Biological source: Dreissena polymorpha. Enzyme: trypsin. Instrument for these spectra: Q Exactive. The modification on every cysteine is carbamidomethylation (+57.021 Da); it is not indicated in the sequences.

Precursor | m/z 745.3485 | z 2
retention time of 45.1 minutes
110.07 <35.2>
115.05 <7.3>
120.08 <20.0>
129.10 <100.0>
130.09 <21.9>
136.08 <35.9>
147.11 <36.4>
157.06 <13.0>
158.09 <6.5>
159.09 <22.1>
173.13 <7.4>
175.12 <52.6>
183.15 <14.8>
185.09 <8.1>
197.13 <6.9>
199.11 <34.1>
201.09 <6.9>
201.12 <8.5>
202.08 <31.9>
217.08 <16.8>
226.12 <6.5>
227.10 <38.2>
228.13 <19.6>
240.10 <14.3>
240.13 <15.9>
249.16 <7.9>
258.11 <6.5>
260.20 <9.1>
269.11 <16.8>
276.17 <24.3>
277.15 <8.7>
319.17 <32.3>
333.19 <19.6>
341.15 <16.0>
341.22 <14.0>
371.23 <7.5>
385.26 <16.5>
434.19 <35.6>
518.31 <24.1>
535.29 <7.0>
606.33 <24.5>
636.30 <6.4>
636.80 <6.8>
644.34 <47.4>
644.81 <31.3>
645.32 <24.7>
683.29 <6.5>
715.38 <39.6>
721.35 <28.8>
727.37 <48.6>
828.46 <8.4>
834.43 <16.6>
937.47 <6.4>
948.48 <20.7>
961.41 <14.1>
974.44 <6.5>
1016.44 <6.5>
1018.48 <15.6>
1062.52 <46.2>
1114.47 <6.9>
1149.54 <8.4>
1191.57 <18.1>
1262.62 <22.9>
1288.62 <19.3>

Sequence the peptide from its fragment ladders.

A precursor at m/z 745.3485 with charge 2+ means a neutral mass of 1488.682 Da.

y ladder from the C-terminus, baseline water + proton = 19.018:
y1 147.11: +128.09 = K
y2 333.19: +186.08 = W
y4 535.29: +202.10 = perhaps T + T
y5 606.33: +71.04 = A
y6 721.35: +115.02 = D
y7 834.43: +113.08 = L/I
y8 948.48: +114.05 = N
y9 1062.52: +114.04 = N
y10 1191.57: +129.05 = E
y11 1288.62: +97.05 = P
From the last y ion to the intact peptide (MH+): 201.07 = a gap that could be N + S

Reading, N- to C-terminus: {201.07}PENNLDA{202.10}WK (unresolved stretches are given as masses). L stands for leucine or isoleucine, which have the same mass.

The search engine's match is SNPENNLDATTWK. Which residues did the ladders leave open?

The gap of 201.07 is SN, calculated 201.075.
The gap of 202.10 is TT, calculated 202.095.
The peptide's calculated mass is 1488.684 Da.

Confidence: 0.99
Matched peaks: 129.10 is y1-H2O, 130.09 is y1-NH3, 147.11 is y1, 159.09 is imm(W), 202.08 is b2, 333.19 is y2, 341.15 is NPE internal, 535.29 is y4, 606.33 is y5, 636.30 is y11-NH3 2+, 636.80 is y11-NH3 2+ isotope, 644.81 is y11 2+, 721.35 is y6, 834.43 is y7, 948.48 is y8, 1062.52 is y9, 1191.57 is y10, 1288.62 is y11